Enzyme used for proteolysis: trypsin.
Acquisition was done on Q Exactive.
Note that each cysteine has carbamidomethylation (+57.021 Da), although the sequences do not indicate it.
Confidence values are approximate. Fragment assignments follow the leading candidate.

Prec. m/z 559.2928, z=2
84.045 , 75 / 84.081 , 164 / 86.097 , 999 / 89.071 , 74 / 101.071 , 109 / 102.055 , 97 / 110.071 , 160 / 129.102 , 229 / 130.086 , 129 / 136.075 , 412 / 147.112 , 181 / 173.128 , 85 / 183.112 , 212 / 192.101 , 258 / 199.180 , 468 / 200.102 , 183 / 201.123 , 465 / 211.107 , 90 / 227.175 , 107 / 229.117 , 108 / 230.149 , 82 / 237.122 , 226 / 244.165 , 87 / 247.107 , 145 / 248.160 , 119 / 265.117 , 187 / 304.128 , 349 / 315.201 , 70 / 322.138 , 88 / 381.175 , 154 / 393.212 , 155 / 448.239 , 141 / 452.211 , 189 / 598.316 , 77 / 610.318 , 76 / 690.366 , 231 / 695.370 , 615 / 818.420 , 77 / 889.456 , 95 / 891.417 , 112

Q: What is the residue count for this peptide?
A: It has 10 residues.

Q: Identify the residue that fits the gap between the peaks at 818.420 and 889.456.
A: Between the peaks lies a gap of 71.036, matching alanine (A), for which the residue mass is 71.037.

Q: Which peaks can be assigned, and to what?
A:
84.045 imm E-H2O
84.081 imm K-NH3
86.097 imm L/I
101.071 imm Q
102.055 a1
129.102 y1-H2O
130.086 y1-NH3
147.112 y1
201.123 a2
211.107 b2-H2O
229.117 b2
230.149 y2-H2O
248.160 y2
448.239 y4
690.366 y6
818.420 y7
889.456 y8

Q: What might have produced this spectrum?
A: EVAQLEAETK
How sure: very high

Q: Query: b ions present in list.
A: b2.

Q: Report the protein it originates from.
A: NADH dehydrogenase [ubiquinone] 1 beta subcomplex subunit 9 (NDUFB9, A0A0F6MX47), residues 132 to 141.

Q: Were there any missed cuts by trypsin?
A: None were missed.

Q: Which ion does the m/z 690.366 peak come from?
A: mz=690.366; ion=y6; description=the last 6 residues (LEAETK), charge 1+